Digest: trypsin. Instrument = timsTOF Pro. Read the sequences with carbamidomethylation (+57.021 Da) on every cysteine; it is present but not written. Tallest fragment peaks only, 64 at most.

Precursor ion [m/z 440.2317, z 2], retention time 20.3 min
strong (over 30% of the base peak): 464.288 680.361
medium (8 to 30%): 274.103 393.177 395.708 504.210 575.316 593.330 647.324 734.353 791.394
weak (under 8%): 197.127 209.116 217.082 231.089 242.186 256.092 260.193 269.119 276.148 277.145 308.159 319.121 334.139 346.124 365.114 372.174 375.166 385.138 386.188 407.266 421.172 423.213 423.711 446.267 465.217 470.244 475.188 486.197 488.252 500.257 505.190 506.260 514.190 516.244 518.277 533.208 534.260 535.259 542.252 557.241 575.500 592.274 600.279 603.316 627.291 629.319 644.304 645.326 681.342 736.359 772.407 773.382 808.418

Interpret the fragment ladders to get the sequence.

The precursor's neutral mass is 878.449 Da, given m/z 440.2317 and charge 2+.

y ladder, starting at 19.018 for water plus a proton, read from the C-terminus:
y2 260.193: +241.175 = possibly K + L/I (order not shown)
y3 407.266: +147.073 = F
y4 464.288: +57.022 = G
y5 593.330: +129.042 = E
y6 680.361: +87.031 = S
y7 808.418: +128.057 = Q
Subtracting the last y ion from MH+: 71.04 = A

What the steps support is AQSEGF{241.175}; they leave the rest open.

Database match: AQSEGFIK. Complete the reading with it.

IK weighs 241.179, for the gap of 241.175.
Whole peptide: calculated 878.450 Da, measured 878.449.

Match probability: 99%
Identified fragments: 260.193 [y2], 407.266 [y3], 464.288 [y4], 593.330 [y5], 680.361 [y6], 808.418 [y7], 242.186 [y2-H2O], 575.316 [y5-H2O], 791.394 [y7-NH3], 395.708 [y7-H2O(2+)], 217.082 [SE internal], 256.092 [SEG-H2O internal], 274.103 [SEG internal], 334.139 [EGF internal], 421.172 [SEGF internal]